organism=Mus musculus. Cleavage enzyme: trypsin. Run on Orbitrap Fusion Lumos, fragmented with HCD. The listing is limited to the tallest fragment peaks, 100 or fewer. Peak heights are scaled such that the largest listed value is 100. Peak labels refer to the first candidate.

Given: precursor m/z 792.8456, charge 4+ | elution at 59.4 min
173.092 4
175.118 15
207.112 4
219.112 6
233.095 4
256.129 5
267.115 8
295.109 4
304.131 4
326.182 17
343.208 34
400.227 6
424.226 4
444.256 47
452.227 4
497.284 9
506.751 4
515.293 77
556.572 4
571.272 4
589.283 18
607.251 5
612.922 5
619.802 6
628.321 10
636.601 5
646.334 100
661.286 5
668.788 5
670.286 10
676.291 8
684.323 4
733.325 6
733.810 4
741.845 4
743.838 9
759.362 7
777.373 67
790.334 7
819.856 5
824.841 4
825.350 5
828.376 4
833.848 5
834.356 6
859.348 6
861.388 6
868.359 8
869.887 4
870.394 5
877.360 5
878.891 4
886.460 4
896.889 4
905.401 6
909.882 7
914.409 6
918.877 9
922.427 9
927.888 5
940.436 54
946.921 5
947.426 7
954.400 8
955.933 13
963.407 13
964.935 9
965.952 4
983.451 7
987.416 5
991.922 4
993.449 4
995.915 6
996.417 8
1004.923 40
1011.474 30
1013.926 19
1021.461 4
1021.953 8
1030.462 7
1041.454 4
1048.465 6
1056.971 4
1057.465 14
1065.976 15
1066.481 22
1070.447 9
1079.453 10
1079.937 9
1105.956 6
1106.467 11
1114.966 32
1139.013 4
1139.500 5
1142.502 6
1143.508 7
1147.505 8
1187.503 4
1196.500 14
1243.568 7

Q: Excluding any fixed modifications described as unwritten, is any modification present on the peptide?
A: Yep: phosphorylation on S10.

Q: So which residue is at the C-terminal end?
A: Arginine (R)

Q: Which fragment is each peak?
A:
175.118  y1
343.208  y3
444.256  y4
515.293  y5
646.334  y6
777.373  y7
940.436  y8
1011.474  y9
1142.502  y10
1243.568  y11
452.227  b4
589.283  b5
886.460  b8
668.788  b12++
790.334  b14++
833.848  b15++
877.360  b16++
927.888  b17++
963.407  b18++
1013.926  b19++
676.291  b19+++
1079.453  b20++
1114.966  b21++
1196.500  b22++
326.182  y3-NH3
497.284  y5-H2O
628.321  y6-H2O
759.362  y7-H2O
922.427  y8-H2O
571.272  b5-H2O
506.751  b10-H3PO4++
619.802  b12-H3PO4++
684.323  b13-H3PO4++
824.841  b15-H2O++
828.376  b16-H3PO4++
868.359  b16-H2O++
878.891  b17-H3PO4++
918.877  b17-H2O++
914.409  b18-H3PO4++
954.400  b18-H2O++
964.935  b19-H3PO4++
1004.923  b19-H2O++
1030.462  b20-H3PO4++
1070.447  b20-H2O++
1065.976  b21-H3PO4++
1105.956  b21-H2O++
1106.467  b21-NH3++
1147.505  b22-H3PO4++
1187.503  b22-H2O++
173.092  int(TA)
233.095  int(TM)
267.115  int(YM-CO)
295.109  int(YM)
304.131  int(ATM)
825.350  b15-H2O++ M+1
834.356  b15++ M+1
1066.481  b21-H3PO4++ M+1
1143.508  y10 M+1

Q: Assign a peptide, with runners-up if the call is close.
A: DKAHHPLSGS[Phospho]PEENSSTATMAYMMATPAR (confidence 0.85); else DKAHHPLS[Phospho]GSPEENSSTATMAYMMATPAR (confidence 0.10)
The fragments leave the site open.

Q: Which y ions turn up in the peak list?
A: y1, y3, y4, y5, y6, y7, y8, y9, y10 and y11.

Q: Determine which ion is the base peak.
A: Peak m/z 646.334 -> y6: the last 6 residues (MATPAR), charge 1+.